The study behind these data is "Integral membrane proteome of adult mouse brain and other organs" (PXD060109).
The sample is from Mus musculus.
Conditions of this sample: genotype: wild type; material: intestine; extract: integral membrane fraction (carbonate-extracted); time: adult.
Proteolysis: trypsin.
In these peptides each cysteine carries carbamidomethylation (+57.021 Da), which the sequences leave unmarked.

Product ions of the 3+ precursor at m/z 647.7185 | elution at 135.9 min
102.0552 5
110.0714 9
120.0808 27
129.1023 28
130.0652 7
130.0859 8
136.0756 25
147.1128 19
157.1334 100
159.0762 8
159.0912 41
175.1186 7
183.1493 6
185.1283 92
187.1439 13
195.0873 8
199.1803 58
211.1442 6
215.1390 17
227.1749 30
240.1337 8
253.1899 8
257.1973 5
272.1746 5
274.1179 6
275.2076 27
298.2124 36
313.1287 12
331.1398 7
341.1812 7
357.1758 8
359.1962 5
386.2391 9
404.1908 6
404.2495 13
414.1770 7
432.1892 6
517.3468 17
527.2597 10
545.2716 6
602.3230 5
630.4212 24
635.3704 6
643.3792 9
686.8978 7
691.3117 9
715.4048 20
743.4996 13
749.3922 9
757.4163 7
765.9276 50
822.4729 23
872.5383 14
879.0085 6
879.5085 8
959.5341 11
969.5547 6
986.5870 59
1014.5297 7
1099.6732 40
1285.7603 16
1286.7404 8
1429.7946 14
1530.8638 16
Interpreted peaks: E immonium at 102.0552 | y1-H2O at 129.1023 | y1-NH3 at 130.0859 | y1 at 147.1128 | a2 at 157.1334 | internal TG at 159.0762 | W immonium at 159.0912 | b2 at 185.1283 | internal IT-CO at 187.1439 | internal LI-CO at 199.1803 | internal IT at 215.1390 | internal LI at 227.1749 | y2-H2O at 257.1973 | internal SW at 274.1179 | y2 at 275.2076 | b3 at 298.2124 | internal GSW-H2O at 313.1287 | internal GSW at 331.1398 | internal LNE at 357.1758 | y3-H2O at 386.2391 | y3 at 404.2495 | internal TGSW at 432.1892 | y5 at 630.4212 | y10++ at 643.3792 | y11++ at 686.8978 | y12++ at 715.4048 | y6 at 743.4996 | y13-NH3++ at 757.4163 | y13++ at 765.9276 | y14++ at 822.4729 | y7 at 872.5383 | y15++ at 879.0085 | y15++ iso1 at 879.5085 | y8-NH3 at 969.5547 | y8 at 986.5870 | y9 at 1099.6732 | y10 at 1285.7603 | y12 at 1429.7946 | y13 at 1530.8638
Peptide: ALIITGSWLNEILLEKK
Estimated probability: 99%
Lower-ranked matches: n/a
Chemical formula: C91H153N21O25
Precursor error: -0.5 ppm
Bonds covered: 14 of 16
Precursor neutral mass: 1940.134 Da